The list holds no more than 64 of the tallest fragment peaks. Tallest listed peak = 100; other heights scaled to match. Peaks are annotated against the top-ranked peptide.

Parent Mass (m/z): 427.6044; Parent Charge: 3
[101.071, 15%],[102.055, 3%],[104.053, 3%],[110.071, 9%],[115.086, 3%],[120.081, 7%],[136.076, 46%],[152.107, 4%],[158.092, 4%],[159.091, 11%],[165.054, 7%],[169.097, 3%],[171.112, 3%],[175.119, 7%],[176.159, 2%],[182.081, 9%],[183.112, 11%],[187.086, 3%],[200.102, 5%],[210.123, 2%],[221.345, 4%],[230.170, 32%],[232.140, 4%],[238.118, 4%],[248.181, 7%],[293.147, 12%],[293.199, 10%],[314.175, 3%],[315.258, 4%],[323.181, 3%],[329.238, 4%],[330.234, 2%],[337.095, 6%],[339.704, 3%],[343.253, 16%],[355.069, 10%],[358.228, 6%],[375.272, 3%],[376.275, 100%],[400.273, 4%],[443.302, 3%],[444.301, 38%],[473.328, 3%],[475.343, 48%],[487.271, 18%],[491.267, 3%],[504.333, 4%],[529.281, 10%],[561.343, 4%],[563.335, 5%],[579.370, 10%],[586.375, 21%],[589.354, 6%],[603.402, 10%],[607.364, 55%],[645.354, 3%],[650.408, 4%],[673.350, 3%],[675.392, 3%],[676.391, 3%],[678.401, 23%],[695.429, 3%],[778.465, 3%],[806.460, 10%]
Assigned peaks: y1+ 376.28, y2+ 475.34, y3+ 603.40, b1+ 343.25, b2+ 444.30, b3+ 607.36, b4+ 678.40, b5+ 806.46, y3-NH3+ 586.38, b3-H2O+ 589.35, a1+ 315.26, a3+ 579.37, a4+ 650.41, a5+ 778.47, internal AQ 200.10, Imm-Q 101.07, Imm-Y 136.08, whole tag 230.17
Leading candidate: (tmt)-LTYAQVK(tmt)
Estimated confidence: 99%
PTMs: a TMT 6/10/11-plex tag on the N-terminus and a TMT 6/10/11-plex tag on K7
Molecular formula: C54[13C]8H103N11[15N]2O15
Monoisotopic mass: 1279.7906 Da
Error: +0.6 ppm
Share of listed intensity explained: 65%
Bonds covered: 6 of 6
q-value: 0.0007
Protein match: Ribonuclease R (rnr, A0ABX6N9Z5)
Position in protein: 378-384

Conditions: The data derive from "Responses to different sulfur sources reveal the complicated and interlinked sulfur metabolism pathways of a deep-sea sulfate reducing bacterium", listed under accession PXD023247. Origin (species): Oceanidesulfovibrio marinus. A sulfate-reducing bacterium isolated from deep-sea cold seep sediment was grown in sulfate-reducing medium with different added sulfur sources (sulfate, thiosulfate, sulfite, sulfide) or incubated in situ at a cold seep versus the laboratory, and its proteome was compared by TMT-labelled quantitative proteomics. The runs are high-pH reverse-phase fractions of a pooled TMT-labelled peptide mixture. Proteolysis was carried out with trypsin. Precursors were fragmented using HCD; instrument: Q Exactive Plus.